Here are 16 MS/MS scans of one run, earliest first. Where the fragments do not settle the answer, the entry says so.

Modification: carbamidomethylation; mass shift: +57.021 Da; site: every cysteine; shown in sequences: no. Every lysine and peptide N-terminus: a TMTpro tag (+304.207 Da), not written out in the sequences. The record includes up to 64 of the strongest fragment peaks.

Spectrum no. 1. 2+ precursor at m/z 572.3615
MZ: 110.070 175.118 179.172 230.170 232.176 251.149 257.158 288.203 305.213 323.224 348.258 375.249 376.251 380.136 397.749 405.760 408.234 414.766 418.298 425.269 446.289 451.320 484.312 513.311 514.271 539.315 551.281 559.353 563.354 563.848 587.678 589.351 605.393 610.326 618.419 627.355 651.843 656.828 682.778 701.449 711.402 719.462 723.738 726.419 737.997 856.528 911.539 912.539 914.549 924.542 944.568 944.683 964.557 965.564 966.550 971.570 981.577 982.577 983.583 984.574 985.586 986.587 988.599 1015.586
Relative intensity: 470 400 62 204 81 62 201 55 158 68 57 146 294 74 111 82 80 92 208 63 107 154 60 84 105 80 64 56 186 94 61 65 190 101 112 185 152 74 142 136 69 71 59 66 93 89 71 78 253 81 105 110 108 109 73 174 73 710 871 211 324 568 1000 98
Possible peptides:
1) IVTTHIR (prob. 0.99)
Peak annotations: 110.070 immonium H; 175.118 y1; 288.203 y2; 305.213 whole tag; 408.234 y3-NH3; 418.298 b1; 425.269 y3; 563.354 precursor-H2O++; 563.848 precursor-NH3++; 610.326 y5-NH3; 618.419 b3; 627.355 y5; 701.449 b4-H2O; 719.462 b4; 726.419 y6; 856.528 b5

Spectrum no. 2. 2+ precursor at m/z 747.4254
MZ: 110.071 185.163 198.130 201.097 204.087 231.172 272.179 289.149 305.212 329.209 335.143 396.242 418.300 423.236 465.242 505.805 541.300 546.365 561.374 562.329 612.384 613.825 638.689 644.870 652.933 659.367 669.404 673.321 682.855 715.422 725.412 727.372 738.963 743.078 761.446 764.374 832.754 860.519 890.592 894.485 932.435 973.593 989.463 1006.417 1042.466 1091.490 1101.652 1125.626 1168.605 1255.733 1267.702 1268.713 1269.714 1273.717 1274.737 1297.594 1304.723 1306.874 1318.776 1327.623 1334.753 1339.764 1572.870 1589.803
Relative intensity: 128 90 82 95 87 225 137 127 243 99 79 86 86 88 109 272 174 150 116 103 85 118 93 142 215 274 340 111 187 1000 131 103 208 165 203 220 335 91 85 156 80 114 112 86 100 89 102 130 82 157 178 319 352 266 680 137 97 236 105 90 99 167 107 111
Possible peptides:
1) LQSQVLQAM[Oxidation]R (prob. 0.90)
Peak annotations: 305.212 whole tag; 418.300 b1; 546.365 b2; 669.404 y6-CH4SO; 715.422 precursor-CH4SO++; 761.446 b4; 860.519 b5; 973.593 b6; 1101.652 b7; 1255.733 b9-CH4SO

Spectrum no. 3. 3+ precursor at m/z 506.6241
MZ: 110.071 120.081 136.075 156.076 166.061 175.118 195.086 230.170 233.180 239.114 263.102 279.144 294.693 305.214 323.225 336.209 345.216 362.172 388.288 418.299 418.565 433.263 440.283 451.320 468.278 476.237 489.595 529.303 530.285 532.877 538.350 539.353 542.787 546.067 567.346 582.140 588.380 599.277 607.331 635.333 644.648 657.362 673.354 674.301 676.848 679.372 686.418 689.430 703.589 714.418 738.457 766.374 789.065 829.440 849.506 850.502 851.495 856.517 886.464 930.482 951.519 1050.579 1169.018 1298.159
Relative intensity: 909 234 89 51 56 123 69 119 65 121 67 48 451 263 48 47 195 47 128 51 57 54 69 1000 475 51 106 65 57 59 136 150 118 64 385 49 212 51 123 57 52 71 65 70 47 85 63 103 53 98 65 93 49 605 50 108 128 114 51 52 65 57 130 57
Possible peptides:
1) YVFDTHK (prob. 0.98)
Peak annotations: 110.071 immonium H; 120.081 immonium F; 136.075 immonium Y; 239.114 TH internal; 263.102 FD internal; 294.693 y2++; 305.214 whole tag; 336.209 y3-H2O++; 345.216 y3++; 362.172 VFD internal; 440.283 a1; 451.320 y1; 468.278 b1; 539.353 a2; 567.346 b2; 588.380 y2; 686.418 a3; 689.430 y3; 714.418 b3; 829.440 b4; 930.482 b5; 951.519 y5; 1050.579 y6

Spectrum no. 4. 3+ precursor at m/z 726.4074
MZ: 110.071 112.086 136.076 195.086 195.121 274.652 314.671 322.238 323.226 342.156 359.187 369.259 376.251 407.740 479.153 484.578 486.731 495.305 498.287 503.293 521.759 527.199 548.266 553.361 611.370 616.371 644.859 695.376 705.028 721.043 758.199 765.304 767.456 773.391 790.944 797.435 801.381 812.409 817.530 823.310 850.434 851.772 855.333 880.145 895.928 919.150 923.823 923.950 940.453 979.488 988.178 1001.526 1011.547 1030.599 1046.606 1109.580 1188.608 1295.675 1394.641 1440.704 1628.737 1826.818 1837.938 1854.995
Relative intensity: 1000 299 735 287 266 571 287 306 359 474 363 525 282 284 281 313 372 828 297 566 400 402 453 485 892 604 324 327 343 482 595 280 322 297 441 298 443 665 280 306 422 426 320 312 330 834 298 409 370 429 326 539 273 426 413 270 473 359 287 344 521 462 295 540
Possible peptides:
1) KHDIELYMHLNR (prob. 0.80)
Peak annotations: 110.071 immonium H; 112.086 immonium R-NH3; 136.076 immonium Y; 369.259 b1++; 495.305 b3++; 616.371 b5++; 1188.608 y9; 1440.704 y11

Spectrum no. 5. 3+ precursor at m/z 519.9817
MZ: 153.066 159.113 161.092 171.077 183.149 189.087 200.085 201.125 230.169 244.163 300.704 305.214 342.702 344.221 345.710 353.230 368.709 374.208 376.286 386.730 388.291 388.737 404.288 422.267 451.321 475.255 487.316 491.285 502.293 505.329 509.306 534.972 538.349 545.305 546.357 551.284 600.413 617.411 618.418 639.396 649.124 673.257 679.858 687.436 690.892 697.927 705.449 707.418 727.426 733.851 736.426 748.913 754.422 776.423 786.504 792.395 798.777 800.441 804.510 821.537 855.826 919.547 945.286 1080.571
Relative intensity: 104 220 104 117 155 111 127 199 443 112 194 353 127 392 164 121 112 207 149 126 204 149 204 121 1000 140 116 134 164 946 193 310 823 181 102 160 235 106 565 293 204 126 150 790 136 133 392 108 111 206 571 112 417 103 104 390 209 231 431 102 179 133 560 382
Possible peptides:
1) VTISVDTSK (prob. 0.99)
Peak annotations: 161.092 TS-CO internal; 171.077 TS-H2O internal; 189.087 TS internal; 201.125 IS internal; 305.214 whole tag; 368.709 y4-H2O++; 376.286 a1; 404.288 b1; 451.321 y1; 487.316 b2-H2O; 505.329 b2; 538.349 y2; 600.413 b3-H2O; 618.418 b3; 639.396 y3; 687.436 b4-H2O; 705.449 b4; 736.426 y4-H2O; 754.422 y4; 786.504 b5-H2O; 804.510 b5; 919.547 b6

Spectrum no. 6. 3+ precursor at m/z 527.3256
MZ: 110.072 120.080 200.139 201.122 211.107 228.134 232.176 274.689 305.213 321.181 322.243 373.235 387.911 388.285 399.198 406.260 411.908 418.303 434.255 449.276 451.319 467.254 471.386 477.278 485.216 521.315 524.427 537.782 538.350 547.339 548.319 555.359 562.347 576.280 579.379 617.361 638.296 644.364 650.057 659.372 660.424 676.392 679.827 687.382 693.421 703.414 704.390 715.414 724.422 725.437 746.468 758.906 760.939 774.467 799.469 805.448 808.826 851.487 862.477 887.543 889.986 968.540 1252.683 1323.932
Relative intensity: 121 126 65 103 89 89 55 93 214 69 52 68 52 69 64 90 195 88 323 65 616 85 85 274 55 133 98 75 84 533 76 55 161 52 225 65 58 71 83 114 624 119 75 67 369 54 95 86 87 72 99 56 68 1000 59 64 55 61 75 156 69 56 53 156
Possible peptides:
1) EILNINQK (prob. 0.99)
Peak annotations: 200.139 LN-CO internal; 228.134 LN internal; 305.213 whole tag; 406.260 a1; 434.255 b1; 451.319 y1; 521.315 precursor-H2O+++; 547.339 b2; 562.347 y2-NH3; 579.379 y2; 660.424 b3; 676.392 y3-NH3; 693.421 y3; 746.468 a4; 774.467 b4; 887.543 b5

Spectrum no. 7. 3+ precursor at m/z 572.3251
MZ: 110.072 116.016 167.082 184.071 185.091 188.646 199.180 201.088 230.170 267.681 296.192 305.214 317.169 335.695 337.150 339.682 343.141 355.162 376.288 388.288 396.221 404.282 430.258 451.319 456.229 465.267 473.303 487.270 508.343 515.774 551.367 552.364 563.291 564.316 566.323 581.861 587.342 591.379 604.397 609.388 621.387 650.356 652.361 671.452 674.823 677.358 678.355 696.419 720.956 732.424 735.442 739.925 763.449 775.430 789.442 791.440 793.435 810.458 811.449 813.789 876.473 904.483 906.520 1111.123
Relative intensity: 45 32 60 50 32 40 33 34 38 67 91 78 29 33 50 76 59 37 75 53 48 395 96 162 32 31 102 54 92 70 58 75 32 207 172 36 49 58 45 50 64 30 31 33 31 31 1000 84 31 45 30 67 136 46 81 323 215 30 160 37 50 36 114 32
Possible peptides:
1) VCNLIDSGTK (prob. 0.99)
Peak annotations: 267.681 y2-H2O++; 296.192 y3-H2O++; 305.214 whole tag; 376.288 a1; 404.282 b1; 451.319 y1; 552.364 y2; 564.316 b2; 566.323 precursor-H2O+++; 591.379 y3-H2O; 609.388 y3; 650.356 a3; 678.355 b3; 696.419 y4; 763.449 a4; 791.440 b4; 793.435 y5-H2O; 811.449 y5; 906.520 y6-H2O

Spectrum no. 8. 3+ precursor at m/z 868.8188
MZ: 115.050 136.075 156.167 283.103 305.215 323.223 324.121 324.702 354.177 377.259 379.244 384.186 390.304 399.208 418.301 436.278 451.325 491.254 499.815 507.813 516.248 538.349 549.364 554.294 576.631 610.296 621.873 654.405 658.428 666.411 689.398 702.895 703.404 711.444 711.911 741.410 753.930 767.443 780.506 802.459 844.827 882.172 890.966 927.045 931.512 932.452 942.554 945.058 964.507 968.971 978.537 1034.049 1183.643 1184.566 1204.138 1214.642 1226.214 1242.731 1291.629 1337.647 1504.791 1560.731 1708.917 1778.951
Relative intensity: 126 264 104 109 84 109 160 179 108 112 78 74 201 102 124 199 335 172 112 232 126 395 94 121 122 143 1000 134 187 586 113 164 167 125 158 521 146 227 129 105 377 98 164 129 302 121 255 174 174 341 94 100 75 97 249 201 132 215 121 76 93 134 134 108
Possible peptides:
1) KYNVEYQEYLQSK (prob. 0.99)
Peak annotations: 136.075 immonium Y; 305.215 whole tag; 324.702 y3-H2O++; 451.325 y1; 507.813 b3++; 538.349 y2; 621.873 b5++; 666.411 y3; 703.404 b6++; 767.443 b7++; 942.554 y5; 1034.049 b11++; 1242.731 b5

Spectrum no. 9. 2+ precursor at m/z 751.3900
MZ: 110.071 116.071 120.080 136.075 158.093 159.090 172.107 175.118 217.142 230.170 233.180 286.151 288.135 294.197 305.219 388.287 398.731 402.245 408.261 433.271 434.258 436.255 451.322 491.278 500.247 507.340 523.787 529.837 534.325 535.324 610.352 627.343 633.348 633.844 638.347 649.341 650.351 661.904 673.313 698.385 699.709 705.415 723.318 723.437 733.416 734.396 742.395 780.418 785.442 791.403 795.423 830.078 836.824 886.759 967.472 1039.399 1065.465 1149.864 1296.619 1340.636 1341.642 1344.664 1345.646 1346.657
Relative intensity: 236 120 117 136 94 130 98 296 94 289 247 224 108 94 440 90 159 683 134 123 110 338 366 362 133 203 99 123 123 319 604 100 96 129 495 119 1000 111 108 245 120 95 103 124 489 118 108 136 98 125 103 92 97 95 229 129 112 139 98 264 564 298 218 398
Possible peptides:
1) MVYWTDVAGR (prob. 0.98)
Peak annotations: 136.075 immonium Y; 158.093 y1-NH3; 159.090 immonium W; 175.118 y1; 286.151 y3-NH3; 402.245 y4; 408.261 a1; 436.255 b1; 500.247 y5-NH3; 535.324 b2; 698.385 b3; 742.395 precursor-H2O++; 967.472 y8

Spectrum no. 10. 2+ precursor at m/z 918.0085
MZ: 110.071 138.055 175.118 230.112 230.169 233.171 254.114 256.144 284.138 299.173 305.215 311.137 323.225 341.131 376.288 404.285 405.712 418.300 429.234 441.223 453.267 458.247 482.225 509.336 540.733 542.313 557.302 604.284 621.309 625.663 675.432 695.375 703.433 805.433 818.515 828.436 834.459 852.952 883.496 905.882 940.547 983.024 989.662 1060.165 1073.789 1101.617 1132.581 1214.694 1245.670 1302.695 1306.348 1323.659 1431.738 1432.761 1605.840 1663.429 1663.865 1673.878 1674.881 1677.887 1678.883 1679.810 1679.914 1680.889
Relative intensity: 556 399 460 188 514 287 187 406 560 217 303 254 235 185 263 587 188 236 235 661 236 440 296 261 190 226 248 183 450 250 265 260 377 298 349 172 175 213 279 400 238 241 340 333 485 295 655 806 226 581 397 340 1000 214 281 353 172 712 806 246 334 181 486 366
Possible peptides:
1) VEGLQAQALYPWR (prob. 0.99)
Peak annotations: 175.118 y1; 305.215 whole tag; 376.288 a1; 404.285 b1; 441.223 y3-NH3; 458.247 y3; 604.284 y4-NH3; 621.309 y4; 675.432 a4; 703.433 b4; 805.433 y6; 1101.617 b8; 1132.581 y9; 1214.694 b9; 1245.670 y10; 1302.695 y11; 1431.738 y12

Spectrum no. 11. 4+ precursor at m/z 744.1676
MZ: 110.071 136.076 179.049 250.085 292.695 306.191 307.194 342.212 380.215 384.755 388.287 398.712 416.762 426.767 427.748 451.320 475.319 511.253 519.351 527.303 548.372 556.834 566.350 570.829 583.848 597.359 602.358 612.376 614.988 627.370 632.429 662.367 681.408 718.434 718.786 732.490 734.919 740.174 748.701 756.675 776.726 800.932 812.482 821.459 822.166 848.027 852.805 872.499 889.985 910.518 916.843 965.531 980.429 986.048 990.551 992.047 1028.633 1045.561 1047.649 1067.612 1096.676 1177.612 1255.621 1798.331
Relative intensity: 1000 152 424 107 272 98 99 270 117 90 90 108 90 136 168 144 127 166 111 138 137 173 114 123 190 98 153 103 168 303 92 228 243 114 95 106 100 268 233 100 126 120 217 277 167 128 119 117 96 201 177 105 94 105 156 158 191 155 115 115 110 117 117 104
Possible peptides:
1) LTLYDIAHTPGVAADLSHIETK (prob. 0.90)
Peak annotations: 110.071 immonium H; 136.076 immonium Y; 451.320 y1; 511.253 PGVAAD internal; 519.351 b2; 632.429 b3; 681.408 y3; 821.459 y13++; 910.518 b5

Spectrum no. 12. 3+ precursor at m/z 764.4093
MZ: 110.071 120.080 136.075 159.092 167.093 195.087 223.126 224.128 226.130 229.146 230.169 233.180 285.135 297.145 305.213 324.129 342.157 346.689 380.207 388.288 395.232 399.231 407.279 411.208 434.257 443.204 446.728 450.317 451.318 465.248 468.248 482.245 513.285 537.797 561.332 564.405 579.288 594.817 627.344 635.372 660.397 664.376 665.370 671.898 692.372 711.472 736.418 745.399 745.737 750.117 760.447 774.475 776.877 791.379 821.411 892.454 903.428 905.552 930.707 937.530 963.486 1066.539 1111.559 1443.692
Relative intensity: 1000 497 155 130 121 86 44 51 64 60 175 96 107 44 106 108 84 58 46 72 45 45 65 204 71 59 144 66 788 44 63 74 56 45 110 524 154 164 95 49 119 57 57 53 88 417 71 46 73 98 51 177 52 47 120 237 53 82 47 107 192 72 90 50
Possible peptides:
1) CNLEAAFFEGHFLK (prob. 0.99)
Peak annotations: 110.071 immonium H; 120.080 immonium F; 167.093 GH-CO internal; 195.087 GH internal; 285.135 HF internal; 305.213 whole tag; 324.129 EGH internal; 342.157 GHF internal; 451.318 y1; 465.248 b1; 564.405 y2; 579.288 b2; 664.376 a3; 692.372 b3; 711.472 y3; 821.411 b4; 892.454 b5; 905.552 y5; 963.486 b6; 1443.692 b10

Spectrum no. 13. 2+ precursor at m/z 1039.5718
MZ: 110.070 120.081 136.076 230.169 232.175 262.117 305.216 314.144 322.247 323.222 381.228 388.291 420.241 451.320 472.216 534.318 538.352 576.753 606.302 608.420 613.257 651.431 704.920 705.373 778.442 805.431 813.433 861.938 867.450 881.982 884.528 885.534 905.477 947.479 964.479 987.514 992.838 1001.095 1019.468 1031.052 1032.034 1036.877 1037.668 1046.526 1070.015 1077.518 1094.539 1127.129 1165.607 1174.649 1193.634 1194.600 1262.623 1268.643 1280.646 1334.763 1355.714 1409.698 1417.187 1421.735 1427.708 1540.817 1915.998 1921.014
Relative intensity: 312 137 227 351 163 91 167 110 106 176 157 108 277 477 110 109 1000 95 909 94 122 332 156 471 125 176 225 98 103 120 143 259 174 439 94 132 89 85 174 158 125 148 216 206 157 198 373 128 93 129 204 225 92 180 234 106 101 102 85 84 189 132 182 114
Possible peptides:
1) DADVQNFVSFISK (prob. 0.99)
Peak annotations: 120.081 immonium F; 262.117 NF internal; 305.216 whole tag; 420.241 b1; 451.320 y1; 538.352 y2; 606.302 b3; 651.431 y3; 705.373 b4; 885.534 y5; 947.479 b6; 1031.052 precursor-NH3++; 1077.518 b7-NH3; 1094.539 b7; 1262.623 b9-H2O; 1280.646 b9; 1409.698 b10-H2O; 1427.708 b10; 1540.817 b11

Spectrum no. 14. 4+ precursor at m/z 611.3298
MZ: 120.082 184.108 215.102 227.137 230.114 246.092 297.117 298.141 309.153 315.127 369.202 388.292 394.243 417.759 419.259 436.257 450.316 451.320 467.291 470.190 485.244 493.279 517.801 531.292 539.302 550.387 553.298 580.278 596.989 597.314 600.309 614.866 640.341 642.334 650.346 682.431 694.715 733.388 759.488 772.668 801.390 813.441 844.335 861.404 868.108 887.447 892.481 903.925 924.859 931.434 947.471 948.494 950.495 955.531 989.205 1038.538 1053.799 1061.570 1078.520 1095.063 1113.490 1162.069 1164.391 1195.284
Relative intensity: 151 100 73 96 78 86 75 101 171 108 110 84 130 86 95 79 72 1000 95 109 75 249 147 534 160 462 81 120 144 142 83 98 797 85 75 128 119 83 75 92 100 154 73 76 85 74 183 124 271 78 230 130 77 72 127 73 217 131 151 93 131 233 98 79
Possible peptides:
1) MGFPPNIVESAAENMVK (prob. 0.90)
Peak annotations: 120.082 immonium F; 230.114 SAA internal; 297.117 AEN-H2O internal; 309.153 PPN internal; 315.127 AEN internal; 436.257 b1; 451.320 y1; 493.279 b2; 550.387 y2; 553.298 PNIVE internal; 640.341 b3; 948.494 b6; 1061.570 b7

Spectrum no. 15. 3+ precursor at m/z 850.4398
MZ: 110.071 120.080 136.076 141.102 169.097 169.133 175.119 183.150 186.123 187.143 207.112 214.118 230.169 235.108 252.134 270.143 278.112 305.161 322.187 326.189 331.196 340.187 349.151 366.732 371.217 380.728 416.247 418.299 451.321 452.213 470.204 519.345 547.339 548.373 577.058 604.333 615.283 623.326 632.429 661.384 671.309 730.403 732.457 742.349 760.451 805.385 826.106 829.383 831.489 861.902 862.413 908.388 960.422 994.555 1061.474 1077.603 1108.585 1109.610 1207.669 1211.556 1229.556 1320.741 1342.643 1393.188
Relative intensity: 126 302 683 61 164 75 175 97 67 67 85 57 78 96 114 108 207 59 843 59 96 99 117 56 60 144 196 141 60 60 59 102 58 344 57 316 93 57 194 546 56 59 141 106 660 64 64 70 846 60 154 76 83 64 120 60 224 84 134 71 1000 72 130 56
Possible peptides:
1) LEGGVAYNVIPATMSASFDFR (prob. 0.99)
Peak annotations: 120.080 immonium F; 136.076 immonium Y; 141.102 PA-CO internal; 169.097 PA internal; 175.119 y1; 186.123 NV-CO internal; 207.112 AY-CO internal; 214.118 NV internal; 235.108 AY internal; 252.134 PAT-H2O internal; 270.143 PAT internal; 278.112 YN internal; 305.161 y2-NH3; 322.187 y2; 349.151 AYN internal; 418.299 b1; 519.345 a2; 547.339 b2; 615.283 y11++; 661.384 b4; 671.309 y5; 732.457 a5; 742.349 y6; 760.451 b5; 829.383 y7; 831.489 b6; 960.422 y8; 994.555 b7; 1061.474 y9; 1108.585 b8; 1207.669 b9; 1211.556 y11-H2O; 1229.556 y11; 1320.741 b10; 1342.643 y12

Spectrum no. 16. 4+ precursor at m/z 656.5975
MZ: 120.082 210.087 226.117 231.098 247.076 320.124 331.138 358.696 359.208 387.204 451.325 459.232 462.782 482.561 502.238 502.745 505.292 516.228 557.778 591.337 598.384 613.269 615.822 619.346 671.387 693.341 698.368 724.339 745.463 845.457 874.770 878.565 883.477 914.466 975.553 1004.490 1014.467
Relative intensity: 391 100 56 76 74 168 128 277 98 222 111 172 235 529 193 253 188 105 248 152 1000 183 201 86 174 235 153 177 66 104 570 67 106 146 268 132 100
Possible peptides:
1) AENPQCLLGDFVTEFFK (prob. 0.90)
Peak annotations: 120.082 immonium F; 320.124 GDF internal; 451.325 y1; 505.292 b2; 591.337 a3; 598.384 y2; 619.346 b3; 745.463 y3; 975.553 y5; 1004.490 b6

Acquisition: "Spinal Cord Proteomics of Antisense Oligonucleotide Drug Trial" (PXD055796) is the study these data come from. Species: Homo sapiens. Sample conditions: run type: fraction series; material: spinal cord tissue; extract: high-pH reversed-phase peptide fraction; fraction: 06. The protease used was trypsin. Peptides were fragmented with HCD and the spectra were recorded on Orbitrap Astral.